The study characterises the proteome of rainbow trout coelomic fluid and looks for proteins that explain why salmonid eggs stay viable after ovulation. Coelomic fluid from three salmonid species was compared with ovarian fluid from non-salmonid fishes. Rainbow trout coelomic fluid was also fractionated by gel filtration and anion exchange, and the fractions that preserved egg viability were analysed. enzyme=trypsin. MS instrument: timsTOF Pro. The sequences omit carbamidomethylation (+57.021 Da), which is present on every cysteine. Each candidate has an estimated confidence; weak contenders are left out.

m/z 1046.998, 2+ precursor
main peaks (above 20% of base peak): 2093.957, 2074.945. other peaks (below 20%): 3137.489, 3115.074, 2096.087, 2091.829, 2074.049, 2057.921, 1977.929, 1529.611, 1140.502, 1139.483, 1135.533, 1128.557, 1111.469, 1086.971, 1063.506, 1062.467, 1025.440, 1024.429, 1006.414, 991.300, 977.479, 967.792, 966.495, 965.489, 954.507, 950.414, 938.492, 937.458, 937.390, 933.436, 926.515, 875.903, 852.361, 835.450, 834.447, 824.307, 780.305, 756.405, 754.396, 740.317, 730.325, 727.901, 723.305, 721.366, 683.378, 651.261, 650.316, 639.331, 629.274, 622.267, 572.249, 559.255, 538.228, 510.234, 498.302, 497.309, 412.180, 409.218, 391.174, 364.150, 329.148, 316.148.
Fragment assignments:
ion	m/z
y5	650.32
y6 +A	721.37
y7 +I	834.45
b4	538.23
b8	965.49
b9 +Y	1128.56
a4	510.23
Sequences that fit: {"FQDFLGKEYMIAM(+15.99)QSLR": "good"}
PTMs: oxidation on M13 | Chemical formula: C94H145N23O27S2 | Calculated mass: 2092.0122 Da | Backbone bonds with an ion: 6 of 16 | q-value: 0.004